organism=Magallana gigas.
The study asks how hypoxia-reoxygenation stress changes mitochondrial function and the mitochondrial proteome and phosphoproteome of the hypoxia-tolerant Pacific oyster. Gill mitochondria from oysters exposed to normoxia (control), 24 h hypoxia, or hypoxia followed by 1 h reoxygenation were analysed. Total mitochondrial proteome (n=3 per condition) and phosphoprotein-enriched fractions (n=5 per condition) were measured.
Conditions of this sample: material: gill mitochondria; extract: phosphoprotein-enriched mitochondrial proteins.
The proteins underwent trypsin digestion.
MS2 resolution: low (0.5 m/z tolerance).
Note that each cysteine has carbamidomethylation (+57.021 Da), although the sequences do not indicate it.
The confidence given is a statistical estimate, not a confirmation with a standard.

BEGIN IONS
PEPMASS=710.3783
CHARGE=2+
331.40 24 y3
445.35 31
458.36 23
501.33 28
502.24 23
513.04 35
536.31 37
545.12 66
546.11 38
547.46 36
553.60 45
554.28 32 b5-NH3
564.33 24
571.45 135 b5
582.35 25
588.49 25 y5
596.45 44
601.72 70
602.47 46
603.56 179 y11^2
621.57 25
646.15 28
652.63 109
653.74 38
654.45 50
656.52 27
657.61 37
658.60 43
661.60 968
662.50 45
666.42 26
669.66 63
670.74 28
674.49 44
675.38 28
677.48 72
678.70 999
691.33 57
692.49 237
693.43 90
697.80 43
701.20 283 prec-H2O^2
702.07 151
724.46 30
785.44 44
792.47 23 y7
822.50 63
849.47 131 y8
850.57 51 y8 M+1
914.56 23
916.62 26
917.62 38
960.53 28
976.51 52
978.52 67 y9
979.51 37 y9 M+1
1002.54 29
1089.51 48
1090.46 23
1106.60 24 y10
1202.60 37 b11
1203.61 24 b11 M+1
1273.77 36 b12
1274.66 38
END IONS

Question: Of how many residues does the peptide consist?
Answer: 13 amino acid residues.

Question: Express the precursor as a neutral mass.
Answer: 1418.742 Da, where the mass equals 2 times (m/z − 1.00728).

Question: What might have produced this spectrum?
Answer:
1) LTVQEGGM[Oxidation]KELAK, 99%

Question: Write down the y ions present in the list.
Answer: y3, y5, y7, y8, y9, y10 and y11.

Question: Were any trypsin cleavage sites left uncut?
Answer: 1, located after K9.